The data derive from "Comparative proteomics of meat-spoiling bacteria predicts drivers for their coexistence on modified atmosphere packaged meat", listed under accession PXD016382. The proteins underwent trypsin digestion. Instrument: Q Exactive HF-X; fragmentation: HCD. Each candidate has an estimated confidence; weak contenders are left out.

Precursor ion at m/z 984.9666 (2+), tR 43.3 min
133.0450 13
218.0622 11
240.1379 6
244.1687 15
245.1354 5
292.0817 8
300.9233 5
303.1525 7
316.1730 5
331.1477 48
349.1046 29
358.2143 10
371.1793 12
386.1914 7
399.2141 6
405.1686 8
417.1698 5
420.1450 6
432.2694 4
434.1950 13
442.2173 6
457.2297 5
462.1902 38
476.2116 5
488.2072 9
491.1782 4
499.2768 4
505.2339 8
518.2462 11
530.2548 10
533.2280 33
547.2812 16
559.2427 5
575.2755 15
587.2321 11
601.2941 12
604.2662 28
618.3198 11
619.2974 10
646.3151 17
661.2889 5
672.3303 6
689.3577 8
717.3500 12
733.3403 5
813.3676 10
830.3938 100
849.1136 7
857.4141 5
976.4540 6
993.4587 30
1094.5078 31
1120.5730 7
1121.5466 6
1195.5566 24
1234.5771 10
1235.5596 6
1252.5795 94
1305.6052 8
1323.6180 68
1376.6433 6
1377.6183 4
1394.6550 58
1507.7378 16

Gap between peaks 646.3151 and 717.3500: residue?
Difference 71.0349, in line with alanine (A) (residue mass 71.0371).

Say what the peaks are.
244.1687 is y2, 358.2143 is y3, 518.2462 is y4, 619.2974 is y5, 733.3403 is y6, 830.3938 is y7, 993.4587 is y8, 1094.5078 is y9, 1195.5566 is y10, 1252.5795 is y11, 1323.6180 is y12, 1394.6550 is y13, 1507.7378 is y14, 331.1477 is b3, 462.1902 is b4, 575.2755 is b5, 646.3151 is b6, 717.3500 is b7, 813.3676 is y7-NH3, 1234.5771 is y11-H2O, 1235.5596 is y11-NH3, 1305.6052 is y12-H2O, 1376.6433 is y13-H2O, 1377.6183 is y13-NH3, 857.4141 is b9-H2O, 303.1525 is a3, 434.1950 is a4, 547.2812 is a5, 618.3198 is a6, 689.3577 is a7, 218.0622 is GC[+57.0215] internal, 245.1354 is ML internal, 292.0817 is C[+57.0215]M internal, 316.1730 is MLA internal, 349.1046 is GC[+57.0215]M internal, 405.1686 is C[+57.0215]ML internal, 587.2321 is PNTC[+57.0215]N internal, 133.0450 is Imm-C(cam)

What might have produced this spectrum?
IGC[+57.0215]MLAAGTTYPNTC[+57.0215]NPK [99%]

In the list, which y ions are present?
y2, y3, y4, y5, y6, y7, y8, y9, y10, y11, y12, y13 and y14.

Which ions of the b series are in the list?
b3, b4, b5, b6 and b7.

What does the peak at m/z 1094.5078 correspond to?
m/z 1094.5078 is assigned as y9, that is, the last 9 residues (TYPNTCNPK), charge 1+.

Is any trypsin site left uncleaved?
Missed sites: 0.